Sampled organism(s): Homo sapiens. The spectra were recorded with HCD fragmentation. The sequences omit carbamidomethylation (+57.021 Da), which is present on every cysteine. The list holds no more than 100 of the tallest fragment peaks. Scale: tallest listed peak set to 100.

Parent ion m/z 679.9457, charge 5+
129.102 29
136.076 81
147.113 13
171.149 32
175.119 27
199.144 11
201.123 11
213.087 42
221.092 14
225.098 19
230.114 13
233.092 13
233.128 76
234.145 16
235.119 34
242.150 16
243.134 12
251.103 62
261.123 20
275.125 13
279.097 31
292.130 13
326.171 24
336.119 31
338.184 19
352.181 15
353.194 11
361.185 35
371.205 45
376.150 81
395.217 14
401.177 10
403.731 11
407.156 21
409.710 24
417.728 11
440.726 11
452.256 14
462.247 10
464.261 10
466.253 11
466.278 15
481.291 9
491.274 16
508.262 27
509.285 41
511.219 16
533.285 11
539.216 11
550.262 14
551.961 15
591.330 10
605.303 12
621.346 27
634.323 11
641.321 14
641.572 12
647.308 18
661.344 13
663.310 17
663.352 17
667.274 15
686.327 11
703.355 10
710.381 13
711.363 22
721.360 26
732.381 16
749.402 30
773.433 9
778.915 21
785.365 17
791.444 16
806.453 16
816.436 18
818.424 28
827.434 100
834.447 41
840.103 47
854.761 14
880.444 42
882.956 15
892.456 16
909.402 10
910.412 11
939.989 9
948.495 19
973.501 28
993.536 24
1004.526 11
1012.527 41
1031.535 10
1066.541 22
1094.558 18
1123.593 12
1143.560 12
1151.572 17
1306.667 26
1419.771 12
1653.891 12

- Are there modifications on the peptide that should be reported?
  Yes. Mods: carbamylation on the N-terminus.

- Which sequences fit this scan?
    (carb)-KHSLPDLPYDYGALEPHINAQIMQLHHSK 99%

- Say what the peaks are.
  129.10,y1-H2O
136.08,immonium Y
147.11,y1
201.12,int(SL)
213.09,int(PD)
221.09,int(YG)
225.10,int(HS)
233.13,int(PY-CO)
234.15,y2
235.12,int(PH)
242.15,int(QI)
243.13,int(LE)
251.10,int(YD-CO)
261.12,int(PY)
275.13,int(HH)
279.10,int(YD)
292.13,int(YGA)
326.17,int(LPD)
336.12,int(DYG)
338.18,int(HSL)
352.18,b6-H2O^2
353.19,y3-H2O
361.19,b6^2
371.21,y3
376.15,int(PYD)
407.16,int(DYGA)
417.73,b7^2
440.73,y7^2
462.25,int(PHIN)
466.25,b8^2
481.29,a4
491.27,b4-H2O
508.26,y4
509.29,b4
533.29,int(PHINA)
539.22,int(PYDY)
551.96,y14^3
605.30,b10^2
621.35,y5
661.34,int(PHINAQ)
667.27,int(PYDYGA)
703.36,b6-H2O
710.38,y12^2
721.36,b6
732.38,y6-NH3
749.40,y6
778.92,y13^2
806.45,a7
816.44,b7-H2O
818.42,y14-H2O^2
827.43,y14^2
834.45,b7
854.76,y22^3
880.44,y7
882.96,y15-H2O^2
892.46,y23^3
939.99,y16-NH3^2
948.50,y16^2
993.54,y8
1012.53,y18^2
1094.56,b9
1151.57,y20^2
1306.67,y11
1419.77,y12

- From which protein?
  Superoxide dismutase [Mn], mitochondrial (SOD2, P04179), residues 25 to 53.

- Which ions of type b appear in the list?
  b4, b6, b7, b8, b9 and b10.

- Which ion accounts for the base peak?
  Assignment for m/z 827.434: y14^2, i.e. the last 14 residues (PHINAQIMQLHHSK), charge 2+.